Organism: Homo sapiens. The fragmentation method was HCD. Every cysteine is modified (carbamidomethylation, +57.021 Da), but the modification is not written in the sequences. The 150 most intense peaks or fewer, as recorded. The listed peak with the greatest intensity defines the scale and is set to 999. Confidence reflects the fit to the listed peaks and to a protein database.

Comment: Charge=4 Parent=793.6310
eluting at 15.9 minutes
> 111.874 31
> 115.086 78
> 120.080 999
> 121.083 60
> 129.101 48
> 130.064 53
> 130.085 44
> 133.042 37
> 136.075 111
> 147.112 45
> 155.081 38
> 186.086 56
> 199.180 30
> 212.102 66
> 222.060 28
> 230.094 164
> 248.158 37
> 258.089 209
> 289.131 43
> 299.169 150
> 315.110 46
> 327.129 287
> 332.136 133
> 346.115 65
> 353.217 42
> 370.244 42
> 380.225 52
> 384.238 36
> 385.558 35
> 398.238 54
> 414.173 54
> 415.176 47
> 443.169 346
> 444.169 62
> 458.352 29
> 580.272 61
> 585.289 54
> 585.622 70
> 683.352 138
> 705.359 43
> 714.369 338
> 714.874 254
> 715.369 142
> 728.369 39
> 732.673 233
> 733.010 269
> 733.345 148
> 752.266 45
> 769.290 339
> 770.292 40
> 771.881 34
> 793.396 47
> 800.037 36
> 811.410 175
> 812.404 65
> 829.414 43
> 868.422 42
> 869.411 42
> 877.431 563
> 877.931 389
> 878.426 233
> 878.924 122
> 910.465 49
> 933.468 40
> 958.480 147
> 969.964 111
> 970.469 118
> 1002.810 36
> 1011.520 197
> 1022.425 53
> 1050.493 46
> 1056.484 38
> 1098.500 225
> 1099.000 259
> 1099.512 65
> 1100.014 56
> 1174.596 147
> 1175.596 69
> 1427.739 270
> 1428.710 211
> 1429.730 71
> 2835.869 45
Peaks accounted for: 120.080 (F immonium); 877.431 (y15(2+)); 877.931 (y15(2+) isotope); 443.169 (internal PCGQ); 714.369 (y12(2+)); 327.129 (internal PND); 1427.739 (y12); 733.010 (y19(3+) isotope); 1099.000 (y19(2+) isotope); 714.874 (y12(2+) isotope); 878.426 (y15(2+) 2nd isotope); 732.673 (y19(3+)); 1098.500 (y19(2+)); 258.089 (internal PC); 1011.520 (y8); 811.410 (b8-H2O); 230.094 (internal PC-CO); 299.169 (b3); 733.345 (y19(3+) 2nd isotope); 1174.596 (y9); 958.480 (b9-H2O); 715.369 (y12(2+) 2nd isotope); 683.352 (y5); 878.924 (y15(2+) 3rd isotope); 970.469 (y17(2+) isotope); 969.964 (y17(2+)); 136.075 (Y immonium); 585.622 (y15(3+) isotope); 1175.596 (y9 isotope); 212.102 (internal PN); 346.115 (internal CGQ); 444.169 (internal PCGQ isotope); 580.272 (internal PNDPGV); 121.083 (F immonium isotope); 186.086 (b2); 398.238 (b4); 585.289 (y15(3+)); 380.225 (b4-H2O); 910.465 (y7); 129.101 (y1-H2O); 315.110 (internal PCG); 147.112 (y1); 130.085 (y1-NH3); 829.414 (b8); 289.131 (internal CK); 705.359 (y12-H2O(2+)); 370.244 (a4); 868.422 (y15-H2O(2+)); 728.369 (b7); 155.081 (internal PG); 248.158 (y2); 133.042 (C(cam) immonium); 771.881 (y13(2+))
Putative peptide: QGLVSWGTFPCGQPNDPGVYTQVCKFTK
Chance of being right: 0.99
Modified residues: only the fixed ones | Elemental formula: C142H211N37O42S2 | Calculated monoisotopic mass: 3170.4954 Da | Error: -0.2 ppm | Explained intensity: 81% | Protein: Kallikrein-7 (KLK7, P49862) | Precursor neutral mass: 3170.495 Da | Order not fixed by the main ion series: Q1-G2, S5-G7, P10-C11, G12-Q13, P14-N15, P17-V19, Q22-V23, C24-F26